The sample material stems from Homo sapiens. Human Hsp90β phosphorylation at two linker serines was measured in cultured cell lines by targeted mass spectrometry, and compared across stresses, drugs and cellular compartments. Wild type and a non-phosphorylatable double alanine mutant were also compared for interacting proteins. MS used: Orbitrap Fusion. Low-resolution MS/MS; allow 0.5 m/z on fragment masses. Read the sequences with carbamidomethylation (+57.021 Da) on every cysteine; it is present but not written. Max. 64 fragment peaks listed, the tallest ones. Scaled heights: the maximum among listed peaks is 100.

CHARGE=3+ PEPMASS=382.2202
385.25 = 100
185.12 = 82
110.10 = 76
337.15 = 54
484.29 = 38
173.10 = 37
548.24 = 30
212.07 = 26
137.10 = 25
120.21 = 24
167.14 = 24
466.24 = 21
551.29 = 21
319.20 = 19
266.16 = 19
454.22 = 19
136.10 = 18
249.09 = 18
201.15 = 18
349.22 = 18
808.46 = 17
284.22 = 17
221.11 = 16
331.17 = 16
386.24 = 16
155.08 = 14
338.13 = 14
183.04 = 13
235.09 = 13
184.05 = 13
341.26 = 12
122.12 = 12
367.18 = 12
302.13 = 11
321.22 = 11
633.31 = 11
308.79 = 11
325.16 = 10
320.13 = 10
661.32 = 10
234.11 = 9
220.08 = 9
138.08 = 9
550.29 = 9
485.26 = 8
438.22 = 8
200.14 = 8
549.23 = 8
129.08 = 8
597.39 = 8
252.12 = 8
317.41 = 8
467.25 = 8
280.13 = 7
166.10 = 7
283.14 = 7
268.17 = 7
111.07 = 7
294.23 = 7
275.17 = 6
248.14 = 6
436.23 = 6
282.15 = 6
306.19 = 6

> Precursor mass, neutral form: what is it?
Applying (m/z − 1.00728) × 3 yields 1143.639 Da.

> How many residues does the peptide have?
10 residues long.

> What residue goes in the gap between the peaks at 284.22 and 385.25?
Here the gap is 101.03, a match for threonine (T) with its residue mass of 101.05.

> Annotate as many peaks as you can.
{"y1": 185.12, "y2": 284.22, "y3": 385.25, "y4": 484.29, "y5": 597.39, "y7": 808.46, "b2": 200.14, "b3": 337.15, "b5": 548.24, "b6": 661.32, "b6²⁺": 331.17, "y1-H2O": 167.14, "y3-H2O": 367.18, "y4-H2O": 466.24, "b2-NH3": 183.04, "immonium H": 110.10, "y3+i": 386.24, "y4+i": 485.26, "b5+i": 549.23}

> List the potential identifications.
AQHPNIVTVR[Label:13C(6)15N(4)], probability 0.99

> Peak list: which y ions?
y1, y2, y3, y4, y5 and y7.

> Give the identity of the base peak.
m/z 385.25, ion y3, the last 3 residues (TVR), charge 1+.

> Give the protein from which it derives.
Cyclin-dependent kinase 11A (CDK11A, Q9UQ88), residues 480 to 489; number of other genes with the same peptide: 1.